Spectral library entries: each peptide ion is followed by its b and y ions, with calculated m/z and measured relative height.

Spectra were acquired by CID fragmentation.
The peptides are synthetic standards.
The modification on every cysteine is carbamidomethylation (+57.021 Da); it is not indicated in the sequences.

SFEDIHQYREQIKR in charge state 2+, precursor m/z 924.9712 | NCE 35
```
  479.177,3 "b(4)"
  496.785,7 "y(7)(2+)"
  544.357,8 "y(4)"
  592.261,2 "b(5)"
  629.344,6 "y(9)(2+)"
  673.399,4 "y(5)"
  685.886,100 "y(10)(2+)"
  717.326,5 "b(11)(2+)"
  729.320,3 "b(6)"
  743.400,19 "y(11)(2+)"
  773.868,3 "b(12)(2+)"
  807.921,2 "y(12)(2+)"
  829.500,3 "y(6)"
  837.915,3 "b(13)(2+)"
  857.379,4 "b(7)"
  881.455,1 "y(13)(2+)"
  992.564,2 "y(7)"
  1020.442,2 "b(8)"
  1176.543,3 "b(9)"
  1305.586,7 "b(10)"
  1433.644,2 "b(11)"
  1546.729,3 "b(12)"
  1674.823,28 "b(13)"
```

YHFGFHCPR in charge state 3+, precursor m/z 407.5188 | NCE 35
```
  175.119,2 "y(1)"
  272.172,8 "y(2)"
  285.134,11 "y(4)(2+)"
  301.130,34 "b(2)"
  358.668,5 "y(5)(2+)"
  387.179,11 "y(6)(2+)"
  395.177,8 "b(6)(2+)"
  432.202,18 "y(3)"
  448.198,3 "b(3)"
  460.713,100 "y(7)(2+)"
  475.192,7 "b(7)(2+)"
  529.243,16 "y(8)(2+)"
  569.261,3 "y(4)"
  652.288,2 "b(5)"
```

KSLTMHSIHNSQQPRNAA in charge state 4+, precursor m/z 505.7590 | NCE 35
```
  264.648,10 "y(5)(2+)"
  329.218,1 "b(3)"
  349.686,5 "b(6)(2+)"
  383.866,15 "b(10)(3+)"
  392.707,4 "y(7)(2+)"
  393.202,2 "b(7)(2+)"
  412.877,33 "b(11)(3+)"
  430.266,1 "b(4)"
  431.236,3 "y(4)"
  436.223,2 "y(8)(2+)"
  449.744,51 "b(8)(2+)"
  455.563,52 "b(12)(3+)"
  487.243,36 "y(13)(3+)"
  493.244,99 "y(9)(2+)"
  518.274,6 "b(9)(2+)"
  528.289,100 "y(5)"
  530.600,5 "b(14)(3+)"
  561.307,5 "b(5)"
  564.606,3 "y(15)(3+)"
  575.295,9 "b(10)(2+)"
  582.634,3 "b(15)(3+)"
  602.301,9 "y(16)(3+)"
  618.811,21 "b(11)(2+)"
  620.648,26 "b(16)(3+)"
  631.311,86 "y(17)(3+)"
  644.327,88 "b(17)(3+)"
  656.347,29 "y(6)"
  661.832,9 "y(12)(2+)"
  682.841,23 "b(12)(2+)"
  730.361,4 "y(13)(2+)"
  746.870,12 "b(13)(2+)"
  784.406,9 "y(7)"
  785.397,4 "b(7)"
  795.396,2 "b(14)(2+)"
  846.405,3 "y(15)(2+)"
  871.438,3 "y(8)"
  902.947,1 "y(16)(2+)"
```

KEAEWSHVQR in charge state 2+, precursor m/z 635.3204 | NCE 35
```
  258.145,5 "b(2)"
  303.178,8 "y(2)"
  329.182,2 "b(3)"
  402.246,8 "y(3)"
  406.712,4 "y(6)(2+)"
  458.225,6 "b(4)"
  471.233,2 "y(7)(2+)"
  484.235,1 "b(8)(2+)"
  506.752,22 "y(8)(2+)"
  539.305,21 "y(4)"
  548.265,3 "b(9)(2+)"
  571.273,29 "y(9)(2+)"
  626.337,100 "y(5)"
  644.304,2 "b(5)"
  731.336,5 "b(6)"
  812.416,45 "y(6)"
  868.395,6 "b(7)"
  941.459,15 "y(7)"
  967.463,8 "b(8)"
  1012.496,39 "y(8)"
  1095.522,10 "b(9)"
  1141.538,19 "y(9)"
```

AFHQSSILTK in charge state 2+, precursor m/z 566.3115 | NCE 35
```
  248.160,5 "y(2)"
  356.172,11 "b(3)"
  361.245,5 "y(3)"
  457.259,100 "y(8)(2+)"
  474.329,2 "y(4)"
  484.230,8 "b(4)"
  530.793,7 "y(9)(2+)"
  561.361,2 "y(5)"
  648.393,18 "y(6)"
  658.294,1 "b(6)"
  771.378,3 "b(7)"
  776.451,24 "y(7)"
  884.462,7 "b(8)"
  913.510,8 "y(8)"
  985.510,4 "b(9)"
```

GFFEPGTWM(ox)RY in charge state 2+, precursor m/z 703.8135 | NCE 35
```
  338.182,4 "y(2)"
  352.166,14 "b(3)"
  463.713,33 "y(7)(2+)"
  481.208,20 "b(4)"
  485.218,7 "y(3)"
  528.234,5 "y(8)(2+)"
  578.261,2 "b(5)"
  601.769,15 "y(9)(2+)"
  613.277,9 "b(10)(2+)"
  635.282,1 "b(6)"
  671.297,11 "y(4)"
  675.303,6 "y(10)(2+)"
  736.330,4 "b(7)"
  772.345,2 "y(5)"
  829.366,5 "y(6)"
  922.409,3 "b(8)"
  926.419,100 "y(7)"
  1055.462,9 "y(8)"
  1069.445,2 "b(9)"
  1202.530,2 "y(9)"
```

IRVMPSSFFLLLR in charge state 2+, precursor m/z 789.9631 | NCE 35
```
  270.192,7 "b(2)"
  288.203,6 "y(2)"
  342.697,3 "b(6)(2+)"
  369.261,4 "b(3)"
  386.213,2 "b(7)(2+)"
  401.287,8 "y(3)"
  404.758,2 "y(6)(2+)"
  448.274,2 "y(7)(2+)"
  459.747,9 "b(8)(2+)"
  491.790,2 "y(8)(2+)"
  500.301,11 "b(4)"
  514.371,7 "y(4)"
  533.281,9 "b(9)(2+)"
  540.316,8 "y(9)(2+)"
  589.823,7 "b(10)(2+)"
  597.354,4 "b(5)"
  605.836,8 "y(10)(2+)"
  646.365,12 "b(11)(2+)"
  655.370,46 "y(11)(2+)"
  661.440,16 "y(5)"
  684.386,14 "b(6)"
  702.907,10 "b(12)(2+)"
  733.421,20 "y(12)(2+)"
  771.418,100 "b(7)"
  808.508,6 "y(6)"
  895.540,11 "y(7)"
  918.487,16 "b(8)"
  982.572,10 "y(8)"
  1065.555,24 "b(9)"
  1079.625,85 "y(9)"
  1178.639,24 "b(10)"
  1210.665,26 "y(10)"
  1291.723,21 "b(11)"
  1309.734,49 "y(11)"
  1404.807,41 "b(12)"
```